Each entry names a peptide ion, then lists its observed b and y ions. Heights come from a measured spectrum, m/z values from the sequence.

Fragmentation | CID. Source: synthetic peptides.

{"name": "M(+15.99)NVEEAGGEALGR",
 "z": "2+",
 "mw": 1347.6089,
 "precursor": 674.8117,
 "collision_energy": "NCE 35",
 "mz": [1201.581,1174.505,1117.483,1087.538,1004.399,988.469,933.362,859.427,804.319,747.298,730.384,690.276,659.347,619.239,602.326,601.294,545.304,544.273,490.197,430.217,416.262,361.154,345.224,330.177,262.086,232.140],
 "RelativeIntensity": [2,5,19,19,8,100,10,43,5,7,46,12,64,19,26,6,11,4,15,2,24,39,14,1,21,15],
 "assignment": ["y12","b12","b11","y11","b10","y10","b9","y9","b8","b7","y8","b6","y7","b5","y6","y12++","y5","y11++","b4","y9++","y4","b3","y3","y7++","b2","y2"]}

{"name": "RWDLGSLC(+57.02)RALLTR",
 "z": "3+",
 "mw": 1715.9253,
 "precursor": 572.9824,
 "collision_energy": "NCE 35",
 "mz": [1328.689,1002.588,988.467,889.504,828.436,780.919,771.914,729.473,721.390,715.352,687.880,664.848,630.366,628.320,608.306,573.372,545.313,502.335,501.797,458.215,445.255,414.722,389.251,365.240,358.180,343.188,314.664,287.190,286.153,276.167,195.129,175.119,172.097],
 "RelativeIntensity": [1,1,2,1,7,32,18,1,14,8,8,9,100,4,4,1,6,9,2,45,2,1,5,1,1,3,2,1,1,2,1,5,1],
 "assignment": ["b11","y8","b8","y7","b7","y13++","b13++","y6","b12++","b6","y12++","b11++","y11++","b5","b10++","y5","y9++","y4","y8++","b3","y7++","b7++","y3","y6++","b6++","b2","b5++","y5++","b4++","y2","y3++","y1","b2++"]}

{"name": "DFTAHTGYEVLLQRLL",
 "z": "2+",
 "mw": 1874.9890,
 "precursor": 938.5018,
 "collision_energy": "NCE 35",
 "mz": [1760.969,1631.818,1613.901,1512.853,1475.717,1441.816,1347.658,1304.757,1234.574,1203.710,1146.688,1121.490,1022.421,983.625,893.379,880.988,872.954,854.582,816.412,807.454,756.930,755.514,738.362,730.315,721.412,674.333,673.294,642.430,602.358,572.246,561.249,529.346,492.316,447.193,435.187,401.287,364.150,263.103],
 "RelativeIntensity": [1,1,1,4,6,13,11,54,19,58,13,21,16,21,20,85,100,28,53,45,24,31,9,6,27,12,22,30,2,16,2,20,1,1,1,9,2,1],
 "assignment": ["y15","b14","y14","y13","b13","y12","b12","y11","b11","y10","y9","b10","b9","y8","b8","y15++","b15++","y7","b14++","y14++","y13++","y6","b13++","b7","y12++","b12++","b6","y5","y10++","b5","b10++","y4","y8++","b8++","b4","y3","b3","b2"]}

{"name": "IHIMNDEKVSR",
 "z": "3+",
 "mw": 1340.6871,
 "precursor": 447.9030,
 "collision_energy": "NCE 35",
 "mz": [1091.551,981.482,978.467,853.387,847.427,733.384,724.345,618.357,614.809,609.318,584.295,540.779,495.275,427.197,424.217,367.196,364.234,362.676,361.219,309.682,262.151,251.150,248.141,182.621,181.113,175.119,131.579],
 "RelativeIntensity": [1,1,2,7,12,4,56,7,37,2,2,2,4,11,23,3,27,8,46,62,19,100,1,1,1,4,1],
 "assignment": ["y9","b8","y8","b7","y7","y6","b6","y5","y10++","b5","b10++","b9++","b4","b7++","y7++","y6++","b3","b6++","y3","y5++","y2","b2","b4++","b3++","y3++","y1","y2++"]}

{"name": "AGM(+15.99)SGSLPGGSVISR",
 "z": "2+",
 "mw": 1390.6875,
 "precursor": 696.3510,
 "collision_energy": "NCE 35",
 "mz": [1263.636,1217.583,1130.551,1116.601,1029.569,1017.467,972.547,918.399,885.515,831.367,774.345,772.431,717.324,675.378,660.832,632.322,620.271,618.357,561.336,515.288,507.187,474.303,443.261,420.155,386.719,375.235,363.133,338.193,276.101,262.151],
 "RelativeIntensity": [1,1,4,5,4,1,5,1,9,1,3,100,1,3,1,4,20,2,2,1,2,2,1,1,1,2,1,1,1,3],
 "assignment": ["y13","b14","b13","y12","y11","b12","y10","b11","y9","b10","b9","y8","b8","y7","y14++","y13++","b7","y6","y5","y11++","b6","y4","y9++","b5","y8++","y3","b4","y7++","b3","y2"]}

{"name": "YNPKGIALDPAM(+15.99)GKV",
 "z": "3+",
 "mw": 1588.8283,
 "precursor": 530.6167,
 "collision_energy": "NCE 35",
 "mz": [1344.662,1140.605,1087.582,1069.568,1030.560,972.515,917.476,857.488,846.439,744.404,736.882,733.355,713.890,673.367,656.868,644.324,618.328,570.806,560.283,544.294,535.287,521.275,515.784,503.261,486.761,459.242,450.238,429.248,423.723,375.166,372.706,367.181,337.187,309.668,303.203,278.114,261.141,252.134,246.181],
 "RelativeIntensity": [1,1,1,1,1,29,1,11,4,17,25,33,6,7,100,5,96,3,1,1,1,17,3,3,60,5,6,24,11,1,5,25,1,73,2,46,9,1,1],
 "assignment": ["b13","b11","y11","b10","y10","b9","y9","b8","y8","b7","b14++","y7","y14++","b6","y13++","b12++","y6","b11++","b5","y11++","b10++","y5","y10++","b4","b9++","y9++","y4","b8++","y8++","b3","b7++","y7++","b6++","y6++","y3","b2","y5++","b4++","y2"]}

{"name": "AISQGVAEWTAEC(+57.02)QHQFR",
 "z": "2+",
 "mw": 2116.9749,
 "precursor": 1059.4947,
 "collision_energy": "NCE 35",
 "mz": [1943.870,1933.861,1846.829,1796.802,1718.770,1668.744,1661.749,1562.681,1531.685,1491.643,1403.626,1362.601,1243.595,1176.521,1114.553,1075.474,1043.516,1023.976,1004.437,972.439,967.434,942.468,898.905,875.394,859.889,831.378,781.844,756.389,746.325,715.363,681.804,627.346,587.305,556.309,457.241,450.246,400.219,322.187],
 "RelativeIntensity": [13,1,1,14,13,22,9,78,5,62,4,100,6,95,4,54,7,4,51,2,70,14,2,55,25,6,14,7,4,15,1,4,23,4,1,10,1,3],
 "assignment": ["b17","y16","y15","b16","y14","b15","y13","y12","b14","y11","b13","y10","b12","y9","b11","y8","b10","y17++","y7","b17++","y16++","b9","b16++","y6","y14++","y13++","y12++","b8","y11++","y5","y10++","b7","y4","b6","b5","y3","b4","y2"]}